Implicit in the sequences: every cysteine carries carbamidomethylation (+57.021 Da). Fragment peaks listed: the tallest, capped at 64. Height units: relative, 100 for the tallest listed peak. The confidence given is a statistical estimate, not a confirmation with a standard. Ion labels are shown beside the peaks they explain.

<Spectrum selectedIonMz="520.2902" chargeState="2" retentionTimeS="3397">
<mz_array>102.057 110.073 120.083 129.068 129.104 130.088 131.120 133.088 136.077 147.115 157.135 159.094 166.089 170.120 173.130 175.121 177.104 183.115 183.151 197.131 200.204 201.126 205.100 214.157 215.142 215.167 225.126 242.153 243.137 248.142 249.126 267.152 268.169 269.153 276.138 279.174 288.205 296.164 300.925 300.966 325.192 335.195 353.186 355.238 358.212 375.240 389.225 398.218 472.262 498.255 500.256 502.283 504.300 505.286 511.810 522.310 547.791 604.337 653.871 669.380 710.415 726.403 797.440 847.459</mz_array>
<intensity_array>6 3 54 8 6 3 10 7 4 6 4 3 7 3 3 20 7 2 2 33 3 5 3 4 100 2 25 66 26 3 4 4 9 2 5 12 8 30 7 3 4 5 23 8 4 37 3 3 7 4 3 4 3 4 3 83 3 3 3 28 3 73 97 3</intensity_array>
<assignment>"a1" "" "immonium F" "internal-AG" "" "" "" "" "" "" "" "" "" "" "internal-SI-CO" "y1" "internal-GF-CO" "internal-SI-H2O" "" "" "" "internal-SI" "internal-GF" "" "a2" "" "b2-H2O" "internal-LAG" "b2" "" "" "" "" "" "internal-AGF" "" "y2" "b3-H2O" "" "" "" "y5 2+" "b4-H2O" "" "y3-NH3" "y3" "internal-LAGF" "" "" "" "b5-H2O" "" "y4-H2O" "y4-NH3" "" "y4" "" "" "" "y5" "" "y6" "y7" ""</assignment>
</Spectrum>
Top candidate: ELAGFFSIR, probability 0.99
Chemical formula: C49H74N12O13; Explained intensity: 79%; Bonds covered: 7 of 8; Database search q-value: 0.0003

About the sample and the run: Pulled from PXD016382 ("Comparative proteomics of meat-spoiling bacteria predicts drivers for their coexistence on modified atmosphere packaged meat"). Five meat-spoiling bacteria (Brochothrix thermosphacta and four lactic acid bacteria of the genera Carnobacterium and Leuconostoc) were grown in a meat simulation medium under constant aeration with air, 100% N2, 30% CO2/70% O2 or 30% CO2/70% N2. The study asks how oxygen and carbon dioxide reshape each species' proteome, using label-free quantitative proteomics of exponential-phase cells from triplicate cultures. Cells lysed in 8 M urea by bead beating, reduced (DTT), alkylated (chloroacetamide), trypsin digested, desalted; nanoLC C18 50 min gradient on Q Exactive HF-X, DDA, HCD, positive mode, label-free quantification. Sample conditions: material: bacterial cells; medium: meat simulation medium; time: exponential growth phase. Protein cleavage by trypsin. Mass spectrometer: Q Exactive HF-X. Fragmentation method: HCD.